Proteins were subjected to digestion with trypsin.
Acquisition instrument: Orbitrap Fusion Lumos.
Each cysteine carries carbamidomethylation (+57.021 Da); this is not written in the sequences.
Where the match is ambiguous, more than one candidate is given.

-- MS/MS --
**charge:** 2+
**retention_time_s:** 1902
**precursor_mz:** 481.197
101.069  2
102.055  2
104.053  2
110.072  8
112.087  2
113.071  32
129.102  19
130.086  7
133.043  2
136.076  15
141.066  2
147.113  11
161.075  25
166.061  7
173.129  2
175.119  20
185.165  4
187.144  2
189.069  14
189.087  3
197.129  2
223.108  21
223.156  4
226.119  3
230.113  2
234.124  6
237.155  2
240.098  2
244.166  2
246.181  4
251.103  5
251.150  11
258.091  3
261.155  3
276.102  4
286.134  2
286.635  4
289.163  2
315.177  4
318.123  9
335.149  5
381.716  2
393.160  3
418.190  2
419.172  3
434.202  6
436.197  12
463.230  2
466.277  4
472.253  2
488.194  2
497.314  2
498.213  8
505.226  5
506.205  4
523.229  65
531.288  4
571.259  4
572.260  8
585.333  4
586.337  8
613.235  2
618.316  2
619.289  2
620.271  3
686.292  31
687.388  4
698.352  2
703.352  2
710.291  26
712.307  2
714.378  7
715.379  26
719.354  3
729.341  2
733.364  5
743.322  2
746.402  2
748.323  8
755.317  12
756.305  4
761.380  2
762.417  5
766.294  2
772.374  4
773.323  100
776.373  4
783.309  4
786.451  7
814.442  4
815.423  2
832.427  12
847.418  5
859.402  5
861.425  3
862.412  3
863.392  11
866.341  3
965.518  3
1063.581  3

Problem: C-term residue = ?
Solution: Arginine, symbol R.

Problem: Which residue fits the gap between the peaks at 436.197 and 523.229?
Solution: Spacing 87.032 -> serine (S), residue mass 87.032.

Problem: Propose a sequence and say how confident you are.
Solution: GMSYSTCR (high)

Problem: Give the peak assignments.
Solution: 773.32 (y6) | 523.23 (y4) | 686.29 (y5) | 161.08 (a2) | 223.11 (SY-CO internal) | 175.12 (y1) | 136.08 (imm. Y) | 189.07 (b2) | 755.32 (y6-H2O) | 436.20 (y3) | 318.12 (y2-NH3) | 335.15 (y2) | 251.10 (SY internal) | 276.10 (b3) | 756.31 (y6-NH3) | 506.21 (y4-NH3) | 419.17 (y3-NH3) | 189.09 (ST internal) | 258.09 (b3-H2O) | 112.09 (imm. R-NH3) | 133.04 (imm. C(cam)) | 104.05 (imm. M) | 418.19 (y3-H2O)

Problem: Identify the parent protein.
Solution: Major facilitator superfamily (MFS) profile domain-containing protein (g.13609, A0A1B6ETL8, Cuerna arida), residues 406 to 413.

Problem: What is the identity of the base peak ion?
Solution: The identity of the m/z 773.323 peak is y6: the last 6 residues (SYSTCR), charge 1+.

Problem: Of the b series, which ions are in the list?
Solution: b2 and b3.

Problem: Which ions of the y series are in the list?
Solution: y1, y2, y3, y4, y5 and y6.